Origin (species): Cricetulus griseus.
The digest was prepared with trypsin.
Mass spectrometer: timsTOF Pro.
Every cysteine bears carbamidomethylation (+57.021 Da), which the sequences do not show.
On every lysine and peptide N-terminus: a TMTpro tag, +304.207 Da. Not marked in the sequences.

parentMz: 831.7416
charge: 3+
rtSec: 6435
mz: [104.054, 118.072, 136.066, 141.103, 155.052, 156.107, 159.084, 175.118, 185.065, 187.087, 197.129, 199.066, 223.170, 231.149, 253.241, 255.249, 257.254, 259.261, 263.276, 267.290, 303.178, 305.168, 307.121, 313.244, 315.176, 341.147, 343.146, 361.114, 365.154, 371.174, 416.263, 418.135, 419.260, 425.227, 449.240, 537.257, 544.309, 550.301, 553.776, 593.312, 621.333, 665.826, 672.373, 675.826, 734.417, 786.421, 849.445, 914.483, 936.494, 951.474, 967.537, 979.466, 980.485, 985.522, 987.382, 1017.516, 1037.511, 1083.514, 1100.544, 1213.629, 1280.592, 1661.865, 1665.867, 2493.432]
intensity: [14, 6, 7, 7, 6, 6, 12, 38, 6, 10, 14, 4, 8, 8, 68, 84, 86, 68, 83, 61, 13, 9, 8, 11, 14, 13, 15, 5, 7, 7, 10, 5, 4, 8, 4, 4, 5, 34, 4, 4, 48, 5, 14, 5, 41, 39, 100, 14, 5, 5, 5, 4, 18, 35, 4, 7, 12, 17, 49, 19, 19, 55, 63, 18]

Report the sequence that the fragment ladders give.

The 3+ precursor ion, m/z 831.7416, has neutral mass 2492.203 Da.

y ladder, read from the C-terminal end, beginning with water plus a proton (19.018):
y1 175.118: +156.100 = R
y2 303.178: +128.060 = Q
y3 416.263: +113.085 = L/I
y5 672.373: +256.110 = perhaps Q + Q
y6 786.421: +114.048 = N
y7 914.483: +128.062 = Q
y8 985.522: +71.039 = A
y9 1100.544: +115.022 = D
y10 1213.629: +113.085 = L/I
Beyond the last y ion, up to the whole peptide (MH+): 1279.58 = an unassigned stretch

b series read N-terminus first; origin at a proton (1.007):
b1 419.260: +418.253 = N with the terminal +304.21
b2 550.301: +131.041 = M
b3 621.333: +71.032 = A
b4 734.417: +113.084 = L/I
b5 849.445: +115.028 = D
b6 980.485: +131.040 = M
b7 1037.511: +57.026 = G
b9 1280.592: +243.081 = a gap, perhaps D + Q, or E + N, or G + W

Combined: NMALDMG[243.081]LDAQN[256.110]LQR. These steps give only the mass of each gap. Mass does not tell L from I, so L stands for either.

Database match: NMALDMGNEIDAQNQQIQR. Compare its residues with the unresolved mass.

The gap of 243.081 is NE, calculated 243.086.
The gap of 256.110 is QQ, calculated 256.117.
Whole peptide: calculated 2492.207 Da, measured 2492.203.

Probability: 99%
Ions assigned: 104.054 Imm-M; 175.118 y1; 303.178 y2; 416.263 y3; 419.260 b1; 550.301 b2; 621.333 b3; 672.373 y5; 734.417 b4; 786.421 y6; 849.445 b5; 914.483 y7; 980.485 b6; 985.522 y8; 1037.511 b7; 1083.514 y9-NH3; 1100.544 y9; 1213.629 y10; 1280.592 b9